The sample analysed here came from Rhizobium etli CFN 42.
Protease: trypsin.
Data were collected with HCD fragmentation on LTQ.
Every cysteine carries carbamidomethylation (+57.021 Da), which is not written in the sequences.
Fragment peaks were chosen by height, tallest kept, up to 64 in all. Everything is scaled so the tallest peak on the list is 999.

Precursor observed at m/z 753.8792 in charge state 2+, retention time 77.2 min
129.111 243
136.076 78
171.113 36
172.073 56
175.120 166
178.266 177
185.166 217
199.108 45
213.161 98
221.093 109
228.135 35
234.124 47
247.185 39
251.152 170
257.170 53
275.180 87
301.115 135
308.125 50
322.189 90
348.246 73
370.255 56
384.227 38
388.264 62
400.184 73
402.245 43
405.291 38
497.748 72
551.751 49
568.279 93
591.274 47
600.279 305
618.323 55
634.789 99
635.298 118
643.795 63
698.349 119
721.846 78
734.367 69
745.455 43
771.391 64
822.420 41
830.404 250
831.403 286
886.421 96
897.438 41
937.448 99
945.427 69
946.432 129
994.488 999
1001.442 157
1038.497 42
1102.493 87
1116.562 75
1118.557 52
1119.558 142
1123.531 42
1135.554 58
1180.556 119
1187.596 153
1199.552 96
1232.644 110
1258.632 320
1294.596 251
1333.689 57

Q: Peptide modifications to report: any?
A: No, none.

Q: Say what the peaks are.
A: [(175.120, "y1"), (635.298, "y5"), (734.367, "y6"), (897.438, "y7"), (994.488, "y8"), (497.748, "y8²⁺"), (1123.531, "y9"), (1180.556, "y10"), (1294.596, "y11"), (213.161, "b2"), (384.227, "b4"), (185.166, "a2"), (301.115, "int. NGE"), (136.076, "immonium Y")]

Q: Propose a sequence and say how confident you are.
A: VINGEPYVTEETR
P(correct): 99%